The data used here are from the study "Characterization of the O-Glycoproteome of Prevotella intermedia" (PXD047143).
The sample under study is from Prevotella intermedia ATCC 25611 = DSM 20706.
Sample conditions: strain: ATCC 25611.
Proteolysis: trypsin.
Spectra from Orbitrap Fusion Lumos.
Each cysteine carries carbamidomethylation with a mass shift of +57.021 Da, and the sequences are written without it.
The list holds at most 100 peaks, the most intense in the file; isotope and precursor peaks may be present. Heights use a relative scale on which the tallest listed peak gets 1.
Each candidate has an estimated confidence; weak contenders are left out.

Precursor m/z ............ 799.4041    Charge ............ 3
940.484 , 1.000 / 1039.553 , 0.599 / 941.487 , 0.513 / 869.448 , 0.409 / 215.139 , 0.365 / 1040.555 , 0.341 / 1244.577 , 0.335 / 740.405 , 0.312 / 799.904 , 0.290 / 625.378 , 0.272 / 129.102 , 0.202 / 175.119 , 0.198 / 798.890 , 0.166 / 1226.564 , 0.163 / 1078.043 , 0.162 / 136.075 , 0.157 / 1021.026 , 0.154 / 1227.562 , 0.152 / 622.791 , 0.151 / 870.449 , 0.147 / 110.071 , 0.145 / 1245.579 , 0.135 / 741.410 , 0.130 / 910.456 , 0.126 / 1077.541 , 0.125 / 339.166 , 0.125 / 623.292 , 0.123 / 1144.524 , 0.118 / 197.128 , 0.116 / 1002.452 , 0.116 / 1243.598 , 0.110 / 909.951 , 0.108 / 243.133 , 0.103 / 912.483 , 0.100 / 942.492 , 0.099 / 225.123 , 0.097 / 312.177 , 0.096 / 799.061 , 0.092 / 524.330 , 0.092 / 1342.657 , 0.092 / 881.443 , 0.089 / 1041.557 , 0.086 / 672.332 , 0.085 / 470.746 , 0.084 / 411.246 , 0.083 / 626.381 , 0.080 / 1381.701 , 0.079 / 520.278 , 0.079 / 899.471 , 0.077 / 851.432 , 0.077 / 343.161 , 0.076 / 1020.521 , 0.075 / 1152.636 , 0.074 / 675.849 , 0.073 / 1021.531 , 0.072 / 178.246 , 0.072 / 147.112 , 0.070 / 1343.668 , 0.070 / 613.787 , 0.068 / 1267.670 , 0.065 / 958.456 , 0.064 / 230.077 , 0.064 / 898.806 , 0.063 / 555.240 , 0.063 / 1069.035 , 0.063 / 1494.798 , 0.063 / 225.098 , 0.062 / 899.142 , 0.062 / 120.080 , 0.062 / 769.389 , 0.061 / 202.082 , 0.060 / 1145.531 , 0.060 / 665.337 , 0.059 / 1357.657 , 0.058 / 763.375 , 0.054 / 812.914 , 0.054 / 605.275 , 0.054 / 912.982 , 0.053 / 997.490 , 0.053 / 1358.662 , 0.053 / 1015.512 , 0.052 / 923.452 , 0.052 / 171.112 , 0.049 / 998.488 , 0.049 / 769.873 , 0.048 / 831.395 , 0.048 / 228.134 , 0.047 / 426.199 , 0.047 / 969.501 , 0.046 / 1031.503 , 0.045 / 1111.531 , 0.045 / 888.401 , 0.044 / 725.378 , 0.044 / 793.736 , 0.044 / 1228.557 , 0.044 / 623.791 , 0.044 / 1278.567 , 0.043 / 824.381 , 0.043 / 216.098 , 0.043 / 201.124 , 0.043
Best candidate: ELNSESNKLNDIVAEDTLVHR, 0.99
Modifications: none; Monoisotopic mass: 2395.1979 Da; Share of listed intensity explained: 72%; Cleavages seen: 16 of 20; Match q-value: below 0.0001; Order taken from the database: E1-L2, S4-E5, S6-K8
Fragment ions: 175.119 y1, 312.177 y2, 411.246 y3, 524.330 y4, 625.378 y5, 740.405 y6, 869.448 y7, 940.484 y8, 470.746 y8^2, 1039.553 y9, 520.278 y9^2, 1152.636 y10, 1267.670 y11, 1381.701 y12, 1494.798 y13, 912.483 y16^2, 1020.521 y18^2, 1077.541 y19^2, 243.133 b2, 1015.512 b9, 1244.577 b11, 622.791 b11^2, 1357.657 b12, 851.432 y7-H2O, 923.452 y8-NH3, 1069.035 y19-NH3^2, 225.123 b2-H2O, 339.166 b3-H2O, 426.199 b4-H2O, 555.240 b5-H2O, 997.490 b9-H2O, 1226.564 b11-H2O, 613.787 b11-H2O^2, 215.139 a2, 793.736 precursor-NH3^3, 171.112 VA internal, 202.082 NS internal, 228.134 LN internal, 230.077 ND internal, 343.161 LND internal, 110.071 immonium H, 623.292 b11^2 isotope, 623.791 b11^2 2nd isotope, 626.381 y5 isotope, 741.410 y6 isotope, 870.449 y7 isotope, 912.982 y16^2 isotope, 941.487 y8 isotope, 942.492 y8 2nd isotope, 998.488 b9-H2O isotope, 1021.026 y18^2 isotope, 1021.531 y18^2 2nd isotope, 1040.555 y9 isotope, 1041.557 y9 2nd isotope, 1078.043 y19^2 isotope, 1227.562 b11-H2O isotope, 1228.557 b11-H2O 2nd isotope, 1245.579 b11 isotope, 1358.662 b12 isotope